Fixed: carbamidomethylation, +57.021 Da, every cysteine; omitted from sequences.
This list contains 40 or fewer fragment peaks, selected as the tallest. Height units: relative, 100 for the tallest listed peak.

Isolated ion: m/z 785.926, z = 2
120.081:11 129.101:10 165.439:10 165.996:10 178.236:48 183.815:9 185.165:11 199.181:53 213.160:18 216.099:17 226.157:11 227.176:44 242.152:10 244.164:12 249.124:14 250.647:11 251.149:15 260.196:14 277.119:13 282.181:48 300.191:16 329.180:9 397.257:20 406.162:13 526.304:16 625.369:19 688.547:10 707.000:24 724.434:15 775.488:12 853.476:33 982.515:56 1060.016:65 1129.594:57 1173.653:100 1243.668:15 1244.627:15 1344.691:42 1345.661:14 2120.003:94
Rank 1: LLTNFEEVVEHLK [very strong, 99%]
Mods: none
Molecular formula: C72H115N17O22
Monoisotopic mass: 1569.8403 Da
Explained intensity: 40%
Backbone bonds with an ion: 9 of 12
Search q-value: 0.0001
Protein match: Metaxin-1 isoform X1 (LOC113503601, A0A7E5WMU3)
Location: 61-73
Protein's organism: Trichoplusia ni
Residues the ladder does not order: T3-N4, L12-K13
Explained peaks: 260.196 (y(2)); 397.257 (y(3)); 526.304 (y(4)); 625.369 (y(5)); 724.434 (y(6)); 853.476 (y(7)); 982.515 (y(8)); 1129.594 (y(9)); 1344.691 (y(11)); 227.176 (b(2)); 129.101 (y(1)-18); 199.181 (a(2)); 329.180 (int(LTN)); 406.162 (int(FEE)); 120.081 (imm. F)

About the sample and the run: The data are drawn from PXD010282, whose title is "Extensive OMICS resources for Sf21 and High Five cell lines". The study covers Spodoptera frugiperda and Trichoplusia ni. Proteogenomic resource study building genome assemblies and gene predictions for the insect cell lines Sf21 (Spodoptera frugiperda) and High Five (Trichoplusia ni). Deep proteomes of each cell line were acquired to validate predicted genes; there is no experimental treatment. The sample: strain: High Five; material: cells; extract: tryptic peptides, high pH reversed-phase prefractionated; method: MaxQuant Andromeda peak list, HCD FTMS. Proteins were subjected to digestion with trypsin. Fragments with a clear isotope pattern were recalculated as singly charged ions.